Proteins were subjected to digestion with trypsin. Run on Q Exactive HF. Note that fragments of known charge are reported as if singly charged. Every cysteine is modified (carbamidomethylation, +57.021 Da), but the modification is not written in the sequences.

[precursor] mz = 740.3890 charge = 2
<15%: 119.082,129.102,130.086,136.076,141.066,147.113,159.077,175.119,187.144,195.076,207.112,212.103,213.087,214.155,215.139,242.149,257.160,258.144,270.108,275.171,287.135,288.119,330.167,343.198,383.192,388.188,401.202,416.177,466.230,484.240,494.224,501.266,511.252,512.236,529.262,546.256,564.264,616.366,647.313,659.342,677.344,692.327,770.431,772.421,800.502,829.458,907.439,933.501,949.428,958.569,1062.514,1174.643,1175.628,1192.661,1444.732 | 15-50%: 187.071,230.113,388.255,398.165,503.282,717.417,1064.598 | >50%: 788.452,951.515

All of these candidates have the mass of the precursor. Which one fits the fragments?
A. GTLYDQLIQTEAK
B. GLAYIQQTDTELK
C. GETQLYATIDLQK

GETQLYATIDLQK, candidate C. Series b and y, matched ions: 2 for A, 2 for B and 15 for C.

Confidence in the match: very high
Interpreted peaks:
147.113	y1
275.171	y2
388.255	y3
503.282	y4
616.366	y5
717.417	y6
788.452	y7
951.515	y8
1064.598	y9
1192.661	y10
187.071	b2
288.119	b3
416.177	b4
529.262	b5
692.327	b6
129.102	y1-H2O
130.086	y1-NH3
257.160	y2-H2O
258.144	y2-NH3
933.501	y8-H2O
1174.643	y10-H2O
1175.628	y10-NH3
270.108	b3-H2O
398.165	b4-H2O
511.252	b5-H2O
512.236	b5-NH3
159.077	a2
501.266	a5
187.144	int. TI-CO
212.103	int. TQ-H2O
214.155	int. QL-CO
215.139	int. TI
230.113	int. TQ
242.149	int. QL
330.167	int. TID
343.198	int. TQL
401.202	int. ATID
136.076	imm. Y